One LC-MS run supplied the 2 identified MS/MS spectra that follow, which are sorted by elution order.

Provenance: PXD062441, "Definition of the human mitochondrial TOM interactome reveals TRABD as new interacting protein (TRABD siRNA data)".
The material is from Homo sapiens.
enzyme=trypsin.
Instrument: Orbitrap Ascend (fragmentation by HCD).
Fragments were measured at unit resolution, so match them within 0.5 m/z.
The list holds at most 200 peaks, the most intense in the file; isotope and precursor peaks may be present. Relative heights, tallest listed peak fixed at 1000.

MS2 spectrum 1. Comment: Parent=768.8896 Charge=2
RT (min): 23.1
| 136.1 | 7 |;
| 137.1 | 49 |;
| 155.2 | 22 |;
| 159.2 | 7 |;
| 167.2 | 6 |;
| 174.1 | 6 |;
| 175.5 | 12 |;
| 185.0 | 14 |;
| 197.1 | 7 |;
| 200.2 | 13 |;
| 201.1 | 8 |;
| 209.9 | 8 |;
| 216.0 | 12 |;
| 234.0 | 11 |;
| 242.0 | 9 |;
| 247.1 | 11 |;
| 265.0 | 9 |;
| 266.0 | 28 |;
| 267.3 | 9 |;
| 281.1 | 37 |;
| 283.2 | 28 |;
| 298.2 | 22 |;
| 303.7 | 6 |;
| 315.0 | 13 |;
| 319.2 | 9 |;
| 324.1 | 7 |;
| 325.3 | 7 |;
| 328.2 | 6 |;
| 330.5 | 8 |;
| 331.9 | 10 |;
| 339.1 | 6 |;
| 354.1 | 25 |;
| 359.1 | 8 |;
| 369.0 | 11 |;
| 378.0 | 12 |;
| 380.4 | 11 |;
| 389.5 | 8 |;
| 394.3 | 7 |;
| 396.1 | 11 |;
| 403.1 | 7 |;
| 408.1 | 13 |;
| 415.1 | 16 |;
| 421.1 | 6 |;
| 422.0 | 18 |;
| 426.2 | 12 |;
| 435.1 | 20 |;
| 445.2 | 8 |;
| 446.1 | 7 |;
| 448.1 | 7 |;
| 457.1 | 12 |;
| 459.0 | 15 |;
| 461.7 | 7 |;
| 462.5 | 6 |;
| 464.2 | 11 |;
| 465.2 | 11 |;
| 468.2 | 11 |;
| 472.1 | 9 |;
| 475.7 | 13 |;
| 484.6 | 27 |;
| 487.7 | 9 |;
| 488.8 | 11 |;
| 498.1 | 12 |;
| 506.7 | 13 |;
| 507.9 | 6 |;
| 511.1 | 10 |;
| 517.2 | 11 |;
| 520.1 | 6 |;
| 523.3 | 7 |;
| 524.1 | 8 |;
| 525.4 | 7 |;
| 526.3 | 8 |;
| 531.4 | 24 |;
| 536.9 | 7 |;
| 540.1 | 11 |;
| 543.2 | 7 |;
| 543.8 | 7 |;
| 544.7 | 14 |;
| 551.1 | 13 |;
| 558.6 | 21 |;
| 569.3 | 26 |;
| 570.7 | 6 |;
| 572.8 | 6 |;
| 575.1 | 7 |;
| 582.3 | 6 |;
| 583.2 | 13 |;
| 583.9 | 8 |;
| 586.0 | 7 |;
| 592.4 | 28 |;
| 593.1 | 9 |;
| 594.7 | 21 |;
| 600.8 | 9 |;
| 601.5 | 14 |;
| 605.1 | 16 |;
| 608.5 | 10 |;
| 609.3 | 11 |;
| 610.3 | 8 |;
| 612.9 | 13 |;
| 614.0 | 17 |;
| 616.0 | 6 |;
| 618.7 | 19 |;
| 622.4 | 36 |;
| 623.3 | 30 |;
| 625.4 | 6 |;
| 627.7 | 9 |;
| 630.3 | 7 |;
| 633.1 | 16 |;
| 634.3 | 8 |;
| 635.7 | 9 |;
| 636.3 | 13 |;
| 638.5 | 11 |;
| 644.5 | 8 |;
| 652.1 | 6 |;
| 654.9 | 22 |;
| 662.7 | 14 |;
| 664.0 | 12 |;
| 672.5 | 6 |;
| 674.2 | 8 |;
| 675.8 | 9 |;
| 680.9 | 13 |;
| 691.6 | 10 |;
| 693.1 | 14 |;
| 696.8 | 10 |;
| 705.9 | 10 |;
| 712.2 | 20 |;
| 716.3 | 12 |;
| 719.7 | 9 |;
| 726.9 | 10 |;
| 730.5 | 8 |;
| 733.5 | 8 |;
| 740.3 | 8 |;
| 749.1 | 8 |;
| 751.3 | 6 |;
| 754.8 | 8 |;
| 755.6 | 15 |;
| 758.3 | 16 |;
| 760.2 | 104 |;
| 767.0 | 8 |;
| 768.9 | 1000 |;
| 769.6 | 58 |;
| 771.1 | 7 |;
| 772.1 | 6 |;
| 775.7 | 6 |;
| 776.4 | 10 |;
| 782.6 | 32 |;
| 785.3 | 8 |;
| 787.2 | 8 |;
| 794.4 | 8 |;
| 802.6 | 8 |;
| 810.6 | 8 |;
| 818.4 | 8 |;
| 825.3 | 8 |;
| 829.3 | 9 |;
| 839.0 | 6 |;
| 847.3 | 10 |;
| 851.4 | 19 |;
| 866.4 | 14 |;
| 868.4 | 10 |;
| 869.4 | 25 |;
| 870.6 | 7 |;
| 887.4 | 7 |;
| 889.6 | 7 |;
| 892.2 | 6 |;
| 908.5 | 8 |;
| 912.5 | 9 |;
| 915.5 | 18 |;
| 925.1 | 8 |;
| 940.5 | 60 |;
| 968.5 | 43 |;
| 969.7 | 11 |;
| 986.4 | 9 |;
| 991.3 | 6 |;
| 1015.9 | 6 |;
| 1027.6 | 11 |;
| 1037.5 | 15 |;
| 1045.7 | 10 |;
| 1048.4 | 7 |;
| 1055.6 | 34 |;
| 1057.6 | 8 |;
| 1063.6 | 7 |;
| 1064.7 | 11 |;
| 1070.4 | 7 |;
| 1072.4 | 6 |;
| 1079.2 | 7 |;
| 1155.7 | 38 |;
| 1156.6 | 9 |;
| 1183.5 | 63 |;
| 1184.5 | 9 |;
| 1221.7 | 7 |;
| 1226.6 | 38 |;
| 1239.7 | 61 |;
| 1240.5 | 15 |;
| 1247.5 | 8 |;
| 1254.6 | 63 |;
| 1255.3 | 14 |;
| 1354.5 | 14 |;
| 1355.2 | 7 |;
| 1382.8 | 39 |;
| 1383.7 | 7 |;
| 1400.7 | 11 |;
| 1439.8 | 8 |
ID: MR(+10)PGVAC(cam)SVSQAQK(+8)
Chance of being right: 99%
Protein match: Large ribosomal subunit protein uL6 (RPL9, P32969); Location: 128-141
Interpreted peaks: 137.1 [y1-H2O], 155.2 [y1], 281.1 [b2-NH3], 283.2 [y2], 298.2 [b2], 523.3 [a5], 569.3 [y5], 622.4 [b6], 755.6 [y7], 760.2 [prec-H2O²⁺], 782.6 [b7], 851.4 [b8-H2O], 869.4 [b8], 870.6 [b8 isotope], 915.5 [y8], 968.5 [b9], 969.7 [b9 isotope], 986.4 [y9], 1037.5 [b10-H2O], 1055.6 [b10], 1183.5 [b11], 1184.5 [b11 isotope], 1221.7 [y12-H2O], 1239.7 [y12], 1240.5 [y12 isotope], 1254.6 [b12], 1382.8 [b13], 1383.7 [b13 isotope]

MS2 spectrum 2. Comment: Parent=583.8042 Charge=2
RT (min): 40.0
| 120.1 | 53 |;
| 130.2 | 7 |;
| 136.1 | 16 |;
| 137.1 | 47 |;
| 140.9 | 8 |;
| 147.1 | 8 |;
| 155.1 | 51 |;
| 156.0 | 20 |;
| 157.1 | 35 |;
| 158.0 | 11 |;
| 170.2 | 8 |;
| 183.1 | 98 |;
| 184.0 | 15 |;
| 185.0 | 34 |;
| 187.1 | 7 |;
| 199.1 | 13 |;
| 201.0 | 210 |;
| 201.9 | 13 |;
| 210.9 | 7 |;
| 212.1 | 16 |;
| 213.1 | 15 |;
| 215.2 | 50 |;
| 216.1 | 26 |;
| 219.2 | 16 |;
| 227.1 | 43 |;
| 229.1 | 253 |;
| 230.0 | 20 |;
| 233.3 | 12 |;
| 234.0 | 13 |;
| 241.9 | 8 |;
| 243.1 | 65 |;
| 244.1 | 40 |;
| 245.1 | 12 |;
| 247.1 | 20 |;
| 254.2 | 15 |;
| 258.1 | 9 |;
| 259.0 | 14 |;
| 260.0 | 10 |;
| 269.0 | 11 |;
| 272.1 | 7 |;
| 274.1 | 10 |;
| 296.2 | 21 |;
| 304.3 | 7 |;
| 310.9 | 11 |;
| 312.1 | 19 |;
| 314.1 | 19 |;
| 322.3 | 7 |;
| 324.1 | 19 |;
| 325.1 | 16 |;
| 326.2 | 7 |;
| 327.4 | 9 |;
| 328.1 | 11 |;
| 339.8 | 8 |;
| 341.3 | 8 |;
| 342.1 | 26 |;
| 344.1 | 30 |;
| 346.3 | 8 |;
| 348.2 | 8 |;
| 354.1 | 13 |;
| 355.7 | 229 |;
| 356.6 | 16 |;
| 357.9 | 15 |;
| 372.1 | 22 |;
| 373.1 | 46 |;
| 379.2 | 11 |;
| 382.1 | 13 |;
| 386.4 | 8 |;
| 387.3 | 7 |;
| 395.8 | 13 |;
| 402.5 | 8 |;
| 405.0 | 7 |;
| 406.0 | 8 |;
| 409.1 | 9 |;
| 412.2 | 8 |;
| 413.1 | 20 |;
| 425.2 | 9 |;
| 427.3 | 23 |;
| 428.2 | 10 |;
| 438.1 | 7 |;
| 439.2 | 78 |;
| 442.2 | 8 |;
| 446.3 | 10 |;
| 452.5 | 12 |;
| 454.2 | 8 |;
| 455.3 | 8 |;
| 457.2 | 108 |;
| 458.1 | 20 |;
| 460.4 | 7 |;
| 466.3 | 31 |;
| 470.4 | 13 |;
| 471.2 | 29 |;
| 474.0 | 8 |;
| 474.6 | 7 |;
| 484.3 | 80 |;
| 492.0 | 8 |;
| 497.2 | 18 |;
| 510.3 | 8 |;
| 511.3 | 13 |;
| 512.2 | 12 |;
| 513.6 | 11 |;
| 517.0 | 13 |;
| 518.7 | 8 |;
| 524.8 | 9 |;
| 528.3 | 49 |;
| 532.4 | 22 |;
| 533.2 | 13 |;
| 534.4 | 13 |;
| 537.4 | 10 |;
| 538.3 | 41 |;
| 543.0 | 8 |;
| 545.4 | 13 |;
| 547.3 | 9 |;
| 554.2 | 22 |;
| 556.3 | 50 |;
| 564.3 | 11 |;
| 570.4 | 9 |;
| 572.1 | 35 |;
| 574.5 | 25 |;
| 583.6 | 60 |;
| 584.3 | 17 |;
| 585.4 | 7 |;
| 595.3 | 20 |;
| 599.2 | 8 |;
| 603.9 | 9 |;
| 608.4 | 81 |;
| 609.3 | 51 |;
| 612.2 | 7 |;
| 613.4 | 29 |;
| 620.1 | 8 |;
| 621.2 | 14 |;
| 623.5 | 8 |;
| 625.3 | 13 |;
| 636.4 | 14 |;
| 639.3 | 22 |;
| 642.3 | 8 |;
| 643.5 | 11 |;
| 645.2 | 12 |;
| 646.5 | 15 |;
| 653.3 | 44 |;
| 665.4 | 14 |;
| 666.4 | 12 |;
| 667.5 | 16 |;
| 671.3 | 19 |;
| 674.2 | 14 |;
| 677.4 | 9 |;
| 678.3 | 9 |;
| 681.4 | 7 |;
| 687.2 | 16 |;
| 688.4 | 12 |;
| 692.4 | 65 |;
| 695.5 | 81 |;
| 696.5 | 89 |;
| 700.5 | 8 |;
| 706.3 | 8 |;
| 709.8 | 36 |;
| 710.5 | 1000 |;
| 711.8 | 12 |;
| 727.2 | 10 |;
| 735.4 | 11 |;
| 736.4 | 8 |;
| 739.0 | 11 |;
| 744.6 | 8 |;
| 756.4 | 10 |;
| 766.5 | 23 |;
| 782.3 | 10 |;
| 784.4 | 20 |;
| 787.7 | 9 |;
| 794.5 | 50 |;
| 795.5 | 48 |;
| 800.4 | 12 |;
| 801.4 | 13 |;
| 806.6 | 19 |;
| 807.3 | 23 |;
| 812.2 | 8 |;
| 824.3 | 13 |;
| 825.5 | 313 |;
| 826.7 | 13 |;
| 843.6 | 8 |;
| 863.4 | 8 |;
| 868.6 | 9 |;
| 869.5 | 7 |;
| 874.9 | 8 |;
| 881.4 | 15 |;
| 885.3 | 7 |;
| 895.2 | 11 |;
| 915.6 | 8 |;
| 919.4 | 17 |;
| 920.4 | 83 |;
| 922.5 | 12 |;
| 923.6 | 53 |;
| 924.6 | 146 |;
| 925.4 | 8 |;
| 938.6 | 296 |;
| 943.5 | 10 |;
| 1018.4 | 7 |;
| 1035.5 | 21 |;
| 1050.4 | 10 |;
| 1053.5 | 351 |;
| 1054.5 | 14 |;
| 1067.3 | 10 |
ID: IDIDPEETVK(+8)
Chance of being right: 99%
Protein match: UV excision repair protein RAD23 homolog B (RAD23B, P54727); Location: 15-24
Interpreted peaks: 137.1 [y1-H2O], 155.1 [y1], 201.0 [a2], 229.1 [b2], 342.1 [b3], 355.7 [y6²⁺], 439.2 [b4-H2O], 457.2 [b4], 458.1 [b4 isotope], 466.3 [y4-H2O], 484.3 [y4], 554.2 [b5], 595.3 [y5-H2O], 613.4 [y5], 692.4 [y6-H2O], 710.5 [y6], 794.5 [b7-H2O], 807.3 [y7-H2O], 825.5 [y7], 920.4 [y8-H2O], 938.6 [y8], 1035.5 [y9-H2O], 1053.5 [y9], 1054.5 [y9 isotope]